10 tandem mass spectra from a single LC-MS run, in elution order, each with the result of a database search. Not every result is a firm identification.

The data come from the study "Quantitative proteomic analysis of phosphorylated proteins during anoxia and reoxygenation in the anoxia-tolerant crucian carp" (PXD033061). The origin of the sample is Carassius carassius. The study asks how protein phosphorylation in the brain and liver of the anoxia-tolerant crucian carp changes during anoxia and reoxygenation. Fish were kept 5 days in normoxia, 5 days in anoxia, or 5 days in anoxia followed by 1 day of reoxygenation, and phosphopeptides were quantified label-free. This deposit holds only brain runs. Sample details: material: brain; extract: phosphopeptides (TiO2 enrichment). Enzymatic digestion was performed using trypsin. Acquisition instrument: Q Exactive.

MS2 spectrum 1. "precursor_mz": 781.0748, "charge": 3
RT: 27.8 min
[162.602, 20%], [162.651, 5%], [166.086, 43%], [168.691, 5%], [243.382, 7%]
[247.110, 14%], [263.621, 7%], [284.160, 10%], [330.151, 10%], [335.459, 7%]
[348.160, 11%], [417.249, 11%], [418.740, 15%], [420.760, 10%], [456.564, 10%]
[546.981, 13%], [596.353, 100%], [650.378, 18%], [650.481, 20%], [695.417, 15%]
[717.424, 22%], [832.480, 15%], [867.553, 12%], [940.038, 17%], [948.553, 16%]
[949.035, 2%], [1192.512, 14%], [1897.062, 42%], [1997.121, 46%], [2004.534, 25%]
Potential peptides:
  VM[Oxidation]TPVTSGKTS[Phospho]PVKHVPQPVR [uncertain]
  VM[Oxidation]TPVTS[Phospho]GKTSPVKHVPQPVR [outside chance]
  VM[Oxidation]TPVTSGKT[Phospho]SPVKHVPQPVR [outside chance]
  VM[Oxidation]TPVT[Phospho]SGKTSPVKHVPQPVR [outside chance]
Labelled peaks for the first candidate:
247.110	b2+
284.160	b3-CH4SO+
330.151	b3-H2O+
348.160	b3+
596.353	y5+
695.417	y6+
832.480	y7+
948.553	y18-H3PO4++
1997.121	y19-H3PO4+

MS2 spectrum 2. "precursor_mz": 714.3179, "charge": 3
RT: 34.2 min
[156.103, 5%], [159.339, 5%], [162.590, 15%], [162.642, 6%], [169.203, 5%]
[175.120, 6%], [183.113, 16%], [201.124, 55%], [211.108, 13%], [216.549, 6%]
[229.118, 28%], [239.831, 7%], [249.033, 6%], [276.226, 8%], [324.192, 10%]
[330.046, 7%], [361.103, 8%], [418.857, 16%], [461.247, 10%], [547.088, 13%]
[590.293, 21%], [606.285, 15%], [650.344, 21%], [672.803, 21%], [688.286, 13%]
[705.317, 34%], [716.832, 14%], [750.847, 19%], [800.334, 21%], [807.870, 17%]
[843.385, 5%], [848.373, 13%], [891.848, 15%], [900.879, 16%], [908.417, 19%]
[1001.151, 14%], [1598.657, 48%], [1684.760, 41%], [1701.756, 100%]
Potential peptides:
  EVISNGVDES[Phospho]PTKDEASQR [probable]
  EVISNGVDESPT[Phospho]KDEASQR [outside chance]
Precursor error: -0.1 ppm | Matched intensity: 55%
Labelled peaks for the first candidate:
175.120	y1+
201.124	a2+
211.108	b2-H2O+
229.118	b2+
324.192	b3-H2O+
461.247	y4+
590.293	y5+
672.803	y12-H3PO4++
688.286	y6-NH3+
705.317	y6+
750.847	y14-H3PO4++
807.870	y15-H3PO4++
1598.657	y14+
1701.756	y16-H3PO4+

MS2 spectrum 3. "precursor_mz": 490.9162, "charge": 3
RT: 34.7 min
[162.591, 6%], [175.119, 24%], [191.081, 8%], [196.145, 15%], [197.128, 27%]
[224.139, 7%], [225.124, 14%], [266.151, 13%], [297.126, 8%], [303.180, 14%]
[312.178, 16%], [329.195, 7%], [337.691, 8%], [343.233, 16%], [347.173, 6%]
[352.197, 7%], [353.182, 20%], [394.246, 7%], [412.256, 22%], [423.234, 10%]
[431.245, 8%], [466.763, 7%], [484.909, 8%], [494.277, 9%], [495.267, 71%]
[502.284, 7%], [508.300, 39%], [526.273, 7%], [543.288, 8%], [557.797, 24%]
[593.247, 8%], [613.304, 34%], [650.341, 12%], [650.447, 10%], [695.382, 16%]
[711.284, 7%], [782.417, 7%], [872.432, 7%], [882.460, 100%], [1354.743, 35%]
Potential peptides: no peptide assigned

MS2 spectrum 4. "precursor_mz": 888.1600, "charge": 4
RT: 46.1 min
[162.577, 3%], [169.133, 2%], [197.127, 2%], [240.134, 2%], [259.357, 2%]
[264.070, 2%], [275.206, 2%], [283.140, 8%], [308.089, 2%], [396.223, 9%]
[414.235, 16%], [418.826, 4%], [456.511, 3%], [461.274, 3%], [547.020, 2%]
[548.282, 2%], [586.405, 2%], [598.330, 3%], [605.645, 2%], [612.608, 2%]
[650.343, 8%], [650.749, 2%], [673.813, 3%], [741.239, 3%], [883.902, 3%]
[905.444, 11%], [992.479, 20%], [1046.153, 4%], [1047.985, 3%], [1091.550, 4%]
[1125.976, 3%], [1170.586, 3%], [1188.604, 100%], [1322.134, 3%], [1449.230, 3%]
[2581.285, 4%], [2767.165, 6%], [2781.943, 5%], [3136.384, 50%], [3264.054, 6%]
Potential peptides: no confident match

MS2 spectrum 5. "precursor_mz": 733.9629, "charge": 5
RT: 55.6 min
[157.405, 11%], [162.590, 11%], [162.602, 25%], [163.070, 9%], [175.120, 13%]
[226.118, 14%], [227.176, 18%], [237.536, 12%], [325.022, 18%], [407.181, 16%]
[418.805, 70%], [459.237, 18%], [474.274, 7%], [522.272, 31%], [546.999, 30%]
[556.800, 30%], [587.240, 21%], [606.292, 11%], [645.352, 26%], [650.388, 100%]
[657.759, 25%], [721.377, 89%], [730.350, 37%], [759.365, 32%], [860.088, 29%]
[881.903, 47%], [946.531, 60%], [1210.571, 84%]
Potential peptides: no reliable match

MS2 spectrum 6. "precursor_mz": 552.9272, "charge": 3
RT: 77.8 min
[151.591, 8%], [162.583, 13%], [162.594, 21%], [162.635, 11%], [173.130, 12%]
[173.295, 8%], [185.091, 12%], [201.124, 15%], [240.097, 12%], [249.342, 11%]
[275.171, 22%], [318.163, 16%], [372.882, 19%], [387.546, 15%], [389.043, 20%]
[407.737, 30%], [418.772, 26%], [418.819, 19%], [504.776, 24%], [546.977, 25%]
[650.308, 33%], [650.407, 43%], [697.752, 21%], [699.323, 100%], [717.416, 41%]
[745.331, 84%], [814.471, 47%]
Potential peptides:
  M[Oxidation]DRGS[Phospho]SLPSILEQK [outside chance]
  M[Oxidation]DRGSS[Phospho]LPSILEQK [outside chance]
Labelled peaks for the first candidate:
275.171	y2+
407.737	y7++
717.416	y6+
745.331	b7-H3PO4+
814.471	y7+

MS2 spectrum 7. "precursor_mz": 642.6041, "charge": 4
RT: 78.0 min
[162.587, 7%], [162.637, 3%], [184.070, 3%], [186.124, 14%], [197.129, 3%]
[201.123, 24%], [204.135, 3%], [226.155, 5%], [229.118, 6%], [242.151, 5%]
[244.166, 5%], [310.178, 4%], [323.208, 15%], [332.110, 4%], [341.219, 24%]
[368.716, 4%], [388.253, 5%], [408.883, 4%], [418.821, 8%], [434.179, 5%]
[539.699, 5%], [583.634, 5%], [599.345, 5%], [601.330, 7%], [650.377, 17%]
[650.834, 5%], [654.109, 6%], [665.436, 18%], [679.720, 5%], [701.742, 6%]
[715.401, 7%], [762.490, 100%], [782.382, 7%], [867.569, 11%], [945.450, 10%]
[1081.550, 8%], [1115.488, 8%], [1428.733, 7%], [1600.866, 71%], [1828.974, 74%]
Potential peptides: no peptide assigned

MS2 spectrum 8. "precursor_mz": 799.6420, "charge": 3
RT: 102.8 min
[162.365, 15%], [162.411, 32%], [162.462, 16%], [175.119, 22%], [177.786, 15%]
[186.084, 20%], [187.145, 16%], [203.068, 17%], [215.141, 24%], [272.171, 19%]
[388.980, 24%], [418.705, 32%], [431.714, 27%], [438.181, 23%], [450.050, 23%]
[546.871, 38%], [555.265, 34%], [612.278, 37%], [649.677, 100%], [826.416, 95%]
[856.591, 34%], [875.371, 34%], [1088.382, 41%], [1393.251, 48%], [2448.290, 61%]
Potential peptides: no confident match

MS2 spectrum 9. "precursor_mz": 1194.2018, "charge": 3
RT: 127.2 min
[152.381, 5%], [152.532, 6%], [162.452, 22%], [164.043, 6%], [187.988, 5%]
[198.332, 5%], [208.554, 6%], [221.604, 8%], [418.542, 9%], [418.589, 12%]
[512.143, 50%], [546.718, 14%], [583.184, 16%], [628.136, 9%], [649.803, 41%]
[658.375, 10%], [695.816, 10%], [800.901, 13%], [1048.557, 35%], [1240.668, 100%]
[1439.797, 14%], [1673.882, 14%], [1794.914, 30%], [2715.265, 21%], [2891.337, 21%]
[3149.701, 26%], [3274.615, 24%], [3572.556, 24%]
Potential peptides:
  [Gln->pyro-Glu]-QSS[Phospho]M[Oxidation]DAEGNFNPQPADTSSVVVPEKLDHFINK [outside chance]
  [Gln->pyro-Glu]-QS[Phospho]SM[Oxidation]DAEGNFNPQPADTSSVVVPEKLDHFINK [outside chance]
Labelled peaks for the first candidate:
628.136	b5+
658.375	y5+
1048.557	y19++
1240.668	y10+

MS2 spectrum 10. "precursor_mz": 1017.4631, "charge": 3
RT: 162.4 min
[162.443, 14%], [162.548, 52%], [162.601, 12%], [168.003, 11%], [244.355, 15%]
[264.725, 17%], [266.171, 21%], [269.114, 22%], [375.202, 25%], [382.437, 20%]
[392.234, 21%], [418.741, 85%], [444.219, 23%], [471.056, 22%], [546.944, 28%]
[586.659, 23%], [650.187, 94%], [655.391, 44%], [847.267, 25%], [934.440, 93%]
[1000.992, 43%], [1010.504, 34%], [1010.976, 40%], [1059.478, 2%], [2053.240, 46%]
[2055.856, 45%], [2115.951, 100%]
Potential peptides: not identified